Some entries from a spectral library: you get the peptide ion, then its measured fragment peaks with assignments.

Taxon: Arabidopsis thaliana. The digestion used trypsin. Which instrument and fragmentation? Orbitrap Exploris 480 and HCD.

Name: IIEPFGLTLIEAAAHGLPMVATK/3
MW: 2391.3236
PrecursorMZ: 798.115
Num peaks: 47
120.081 18 imm. F
127.272 10
133.889 10
137.455 10
152.614 11
185.377 10
199.181 100 a2
215.139 14 internal LT
217.134 21 internal PF-CO
227.176 59 b2
227.288 43
227.303 53
245.129 13 internal PF
248.163 14 y2
282.424 9
302.151 13 internal PFG
309.702 9
328.735 11
370.631 9
413.184 26
415.236 12 internal PFGL
477.266 12 y9++
498.268 10
516.282 14 internal PFGLT
561.125 9
627.318 15
629.369 10 internal PFGLTL
646.361 42 y6
648.343 23 y13++
679.714 16 y20+++
704.882 13 y14++
705.393 11
811.954 29 y16++
812.456 36 y16++ M+1
897.511 12
953.526 15 y9
971.042 13
1019.065 21 y20++
1019.569 32 y20++ M+1
1024.568 14 y10
1025.563 16 y10 M+1
1084.087 12
1095.594 14 y11
1166.638 26 y12
1295.681 22 y13
1409.764 19
2440.294 10
Confidence in the match: near certain, 99%

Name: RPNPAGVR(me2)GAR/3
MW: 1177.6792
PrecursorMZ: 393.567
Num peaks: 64
129.103 11 internal GV-CO
130.086 5
147.113 10
154.086 4
157.097 4 internal GV
157.109 18 y1-H2O
158.093 4 y1-NH3
167.082 3
172.097 17
175.119 17 y1
184.108 4 internal PN-CO
200.140 8
200.619 3
212.103 8 internal PN
227.291 9
227.306 3
233.132 3 b4++
237.135 3 b2-NH3
253.178 5
297.832 3
299.700 16
303.178 8 y3
336.192 3
341.184 8
341.534 5 y10+++
349.696 5
351.178 6 b3-NH3
358.866 4
364.541 15
368.205 22 b3
373.885 23
384.753 4
385.220 3
385.246 10
387.564 10 p-H2O+++
387.893 100 p-NH3+++
388.258 3
406.249 24 y8++
454.759 8 y9-NH3++
463.271 13 y9++
480.282 3
482.276 6
488.795 6
502.792 9 b10++
511.798 80 y10++
537.797 4
556.321 3
558.290 5
558.805 14
560.324 18
567.319 50
567.375 3
576.292 3 b6-NH3
593.315 8 b6
598.342 4
598.396 4
601.332 4
615.421 9
626.376 7 y6-NH3
655.395 3
692.388 3 b7
766.434 5
794.462 3 y8-NH3
977.534 4
Confidence in the match: very likely, 90%

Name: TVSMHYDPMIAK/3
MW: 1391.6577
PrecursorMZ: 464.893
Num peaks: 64
120.081 5
127.087 5
128.107 10
129.103 35 y1-H2O
130.087 17 y1-NH3
136.076 21 imm. Y
138.067 3
143.082 6
147.113 27 y1
155.082 4
155.118 4
171.150 9
173.129 100 a2
183.150 3
185.165 9
191.085 6
199.145 7
199.181 4
200.140 4 y2-H2O
201.124 14 b2
213.161 5
215.140 4
218.151 19 y2
223.156 13
227.296 7
229.101 6 internal PM
251.151 17
269.108 3 internal MH
283.144 3
301.130 3 internal HY
331.235 5 y3
338.127 4 internal SMH-H2O
342.185 4 internal PMI
344.129 2 internal DPM
350.220 3
356.139 11 internal SMH
357.250 6
416.158 9 internal HYD
484.764 3
487.743 21 y8++
507.192 2 internal YDPM
553.263 2 y9++
559.329 27 y5
587.357 5
596.780 10 y10++
604.331 6
618.322 13
620.276 2
634.231 14
644.252 5
646.311 3 y11++
674.358 5 y6
717.416 14
731.285 4
731.406 16
733.296 5
757.336 3
816.469 8
828.373 2
834.341 3 b7
837.420 12 y7
862.323 11
974.483 7 y8
1046.455 3
Confidence in the match: near certain, 99%

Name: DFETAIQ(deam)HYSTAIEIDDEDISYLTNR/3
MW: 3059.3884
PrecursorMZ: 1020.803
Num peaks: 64
120.081 27 imm. F
136.076 16 imm. Y
175.120 19 y1
185.130 8 internal AI
215.140 11 internal LT
227.103 8
227.296 73
229.119 7 internal ID
231.044 9
235.109 25 a2
243.135 12 internal IQ(deam)
245.077 7 internal DE
263.104 16 b2
279.047 11
289.163 25 y2
360.105 14 internal DDE
390.210 30 y3
392.145 9 b3
455.184 7
473.192 7 internal EIDD
475.131 14 internal DDED
493.192 8 b4
503.294 30 y4
564.231 10 b5
581.281 10
588.216 11
629.774 7
637.822 10
638.322 14
638.780 12 b11-H2O++
666.358 40 y5
674.298 13 b12-H2O++
694.365 9
717.263 8
753.390 100 y6
795.855 6 b14-NH3++
802.378 13
804.374 6 b14++
866.478 31 y7
935.457 18
943.424 11 b8
981.502 39 y8
1092.536 8 y9-H2O
1106.479 16 b9
1110.546 27 y9
1161.549 11
1193.517 19 b10
1216.591 7
1225.575 34 y10
1274.633 12
1276.547 9 b11-H2O
1294.553 8 b11
1322.591 7 y11-H2O
1340.598 72 y11
1342.617 9
1347.588 20 b12-H2O
1365.593 34 b12
1387.724 9
1453.677 28 y12
1478.689 29 b13
1582.719 24 y13
1583.743 13
1607.727 33 b14
2413.551 6
Confidence in the match: very likely, 95%